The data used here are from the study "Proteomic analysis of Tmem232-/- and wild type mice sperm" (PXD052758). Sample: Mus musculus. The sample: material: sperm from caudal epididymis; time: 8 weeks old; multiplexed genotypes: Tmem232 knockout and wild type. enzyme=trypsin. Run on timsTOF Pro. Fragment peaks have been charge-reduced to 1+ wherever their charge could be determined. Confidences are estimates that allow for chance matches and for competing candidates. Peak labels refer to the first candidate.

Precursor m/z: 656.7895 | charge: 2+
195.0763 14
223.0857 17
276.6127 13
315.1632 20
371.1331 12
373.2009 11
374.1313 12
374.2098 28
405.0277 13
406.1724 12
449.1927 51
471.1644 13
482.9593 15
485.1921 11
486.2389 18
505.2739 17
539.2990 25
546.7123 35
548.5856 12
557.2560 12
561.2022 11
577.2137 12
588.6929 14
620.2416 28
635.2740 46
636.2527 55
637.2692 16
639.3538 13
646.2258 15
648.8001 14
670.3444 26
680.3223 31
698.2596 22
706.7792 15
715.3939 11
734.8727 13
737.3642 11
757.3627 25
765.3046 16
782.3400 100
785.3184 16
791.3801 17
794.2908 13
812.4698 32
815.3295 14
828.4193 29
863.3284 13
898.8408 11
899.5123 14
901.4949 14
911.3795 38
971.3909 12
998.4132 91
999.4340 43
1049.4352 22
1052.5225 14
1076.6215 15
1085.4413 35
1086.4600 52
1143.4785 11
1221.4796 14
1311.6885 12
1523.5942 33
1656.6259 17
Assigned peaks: 449.1927 [y3], 635.2740 [y4], 782.3400 [y5], 911.3795 [y6], 998.4132 [y7], 1085.4413 [y8], 315.1632 [b4], 765.3046 [y5-NH3]
Ranking:
1. GGLSSEFWC(+57.02)NR - very strong
Elemental formula: C56H81N17O18S; Explained intensity: 28%; Backbone bonds with an ion: 6 of 10; Observed mass: 1311.564 Da; Cleavage: one end was not made by the enzyme; Residues the ladder does not order: G1-L3, C9-R11